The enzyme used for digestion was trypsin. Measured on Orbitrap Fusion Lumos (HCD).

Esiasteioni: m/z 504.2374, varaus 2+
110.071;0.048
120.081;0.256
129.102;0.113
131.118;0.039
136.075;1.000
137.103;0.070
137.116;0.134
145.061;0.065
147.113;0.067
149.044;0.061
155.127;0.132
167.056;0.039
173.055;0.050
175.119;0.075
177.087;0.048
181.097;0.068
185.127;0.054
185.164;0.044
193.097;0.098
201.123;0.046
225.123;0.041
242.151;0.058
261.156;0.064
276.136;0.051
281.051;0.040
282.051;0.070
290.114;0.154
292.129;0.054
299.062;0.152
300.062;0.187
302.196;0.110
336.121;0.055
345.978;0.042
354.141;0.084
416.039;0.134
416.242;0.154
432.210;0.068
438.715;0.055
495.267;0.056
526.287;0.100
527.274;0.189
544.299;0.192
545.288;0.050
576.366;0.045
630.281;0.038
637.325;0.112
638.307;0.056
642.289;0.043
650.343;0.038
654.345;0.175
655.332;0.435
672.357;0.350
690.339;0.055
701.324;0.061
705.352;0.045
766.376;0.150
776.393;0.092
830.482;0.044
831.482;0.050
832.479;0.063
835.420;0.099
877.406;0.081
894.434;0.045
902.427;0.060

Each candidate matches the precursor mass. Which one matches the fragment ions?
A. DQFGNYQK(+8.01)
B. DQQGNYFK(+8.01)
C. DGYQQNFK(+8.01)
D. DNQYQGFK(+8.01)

C fits best.

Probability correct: 99%
Peaks accounted for: {"Imm-F": 120.081, "Imm-Y": 136.075, "y1-H2O": 137.116, "a2": 145.061, "y1": 155.127, "b2": 173.055, "internal-YQ": 292.129, "y2": 302.196, "b3": 336.121, "y3": 416.242, "y4-H2O": 526.287, "y4-NH3": 527.274, "y4": 544.299, "y5-NH3": 655.332, "y5": 672.357, "y6": 835.420}